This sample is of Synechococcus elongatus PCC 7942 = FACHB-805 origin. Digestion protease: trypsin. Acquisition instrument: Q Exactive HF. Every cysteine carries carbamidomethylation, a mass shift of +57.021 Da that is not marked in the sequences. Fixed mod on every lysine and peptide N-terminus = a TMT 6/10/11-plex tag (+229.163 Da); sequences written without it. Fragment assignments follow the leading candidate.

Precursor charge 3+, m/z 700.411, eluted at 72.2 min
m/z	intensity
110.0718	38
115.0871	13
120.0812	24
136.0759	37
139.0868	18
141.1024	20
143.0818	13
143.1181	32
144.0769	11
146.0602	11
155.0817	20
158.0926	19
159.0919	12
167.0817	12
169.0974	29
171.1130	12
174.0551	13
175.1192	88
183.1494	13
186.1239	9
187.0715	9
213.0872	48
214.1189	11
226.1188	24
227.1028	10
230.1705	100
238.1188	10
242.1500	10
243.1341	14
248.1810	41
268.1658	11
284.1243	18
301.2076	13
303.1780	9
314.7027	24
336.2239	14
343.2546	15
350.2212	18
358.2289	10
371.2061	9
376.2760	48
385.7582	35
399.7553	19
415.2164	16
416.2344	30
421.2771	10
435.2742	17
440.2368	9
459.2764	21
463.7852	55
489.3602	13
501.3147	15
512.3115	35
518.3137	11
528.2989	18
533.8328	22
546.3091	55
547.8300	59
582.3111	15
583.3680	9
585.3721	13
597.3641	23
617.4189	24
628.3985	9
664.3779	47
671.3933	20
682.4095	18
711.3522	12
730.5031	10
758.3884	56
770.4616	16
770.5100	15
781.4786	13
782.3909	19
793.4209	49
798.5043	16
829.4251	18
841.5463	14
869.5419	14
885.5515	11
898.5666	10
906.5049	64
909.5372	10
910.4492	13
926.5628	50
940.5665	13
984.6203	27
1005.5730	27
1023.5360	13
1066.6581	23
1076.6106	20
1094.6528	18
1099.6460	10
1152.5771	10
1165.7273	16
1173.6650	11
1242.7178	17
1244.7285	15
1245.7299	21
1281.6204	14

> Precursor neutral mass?
It is 2098.211 Da, since (m/z − 1.00728) × 3 gives that value.

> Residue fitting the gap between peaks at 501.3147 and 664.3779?
Subtraction gives 163.0632, which matches the residue mass of tyrosine (Y) (163.0633).

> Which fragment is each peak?
175.12 = y1, 501.31 = y4, 664.38 = y5, 793.42 = y6, 906.50 = y7, 1005.57 = y8, 1076.61 = y9, 1173.67 = y10, 628.40 = b3, 314.70 = b3 2+, 350.22 = b4 2+, 798.50 = b5, 399.76 = b5 2+, 869.54 = b6, 435.27 = b6 2+, 926.56 = b7, 463.79 = b7 2+, 512.31 = b8 2+, 1094.65 = b9, 547.83 = b9 2+, 597.36 = b10 2+, 158.09 = y1-NH3, 371.21 = y3-NH3, 682.41 = b4-NH3, 781.48 = b5-NH3, 909.54 = b7-NH3, 770.51 = a5, 841.55 = a6, 898.57 = a7, 1066.66 = a9, 226.12 = int. AGP, 242.15 = int. AVA, 268.17 = int. PAV, 136.08 = imm(Y), 230.17 = cleaved tag

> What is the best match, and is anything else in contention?
RIEAVAGPAVLEYLNVR
Confidence: very strong, 99%
Likely interfering peptide: ADVGVVLGLATR, charge 2, m/z 700.43; its peaks: 416.23 = b2, 671.39 = b5, 770.46 = b6, 885.55 = y9, 940.57 = b8, 984.62 = y10, 1099.65 = y11